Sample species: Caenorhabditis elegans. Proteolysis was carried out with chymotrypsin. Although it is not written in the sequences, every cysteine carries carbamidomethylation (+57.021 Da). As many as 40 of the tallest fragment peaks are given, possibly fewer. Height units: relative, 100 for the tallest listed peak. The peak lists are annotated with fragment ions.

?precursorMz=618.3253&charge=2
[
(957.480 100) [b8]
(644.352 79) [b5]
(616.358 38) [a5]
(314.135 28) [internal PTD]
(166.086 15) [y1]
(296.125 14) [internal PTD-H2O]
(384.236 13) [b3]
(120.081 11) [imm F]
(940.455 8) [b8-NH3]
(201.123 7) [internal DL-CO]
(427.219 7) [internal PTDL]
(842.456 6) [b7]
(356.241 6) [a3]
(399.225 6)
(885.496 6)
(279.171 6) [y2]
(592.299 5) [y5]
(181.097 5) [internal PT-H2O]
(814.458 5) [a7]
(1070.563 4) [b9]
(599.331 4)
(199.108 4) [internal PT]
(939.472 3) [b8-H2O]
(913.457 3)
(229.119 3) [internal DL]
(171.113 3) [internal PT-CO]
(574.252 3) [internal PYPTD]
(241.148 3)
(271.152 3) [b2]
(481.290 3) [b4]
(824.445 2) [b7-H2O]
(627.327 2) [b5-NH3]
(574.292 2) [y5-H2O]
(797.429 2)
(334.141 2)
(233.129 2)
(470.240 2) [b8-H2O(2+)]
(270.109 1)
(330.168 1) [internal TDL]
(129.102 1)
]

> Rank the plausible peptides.
RNLPYPTDLF
Reliability: 99%

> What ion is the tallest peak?
Peak at m/z 957.480, assigned b8: the first 8 residues (RNLPYPTD), charge 1+.

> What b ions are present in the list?
b2, b3, b4, b5, b7, b8 and b9.

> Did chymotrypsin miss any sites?
The missed-cleavage count is 1, with no cut after L9.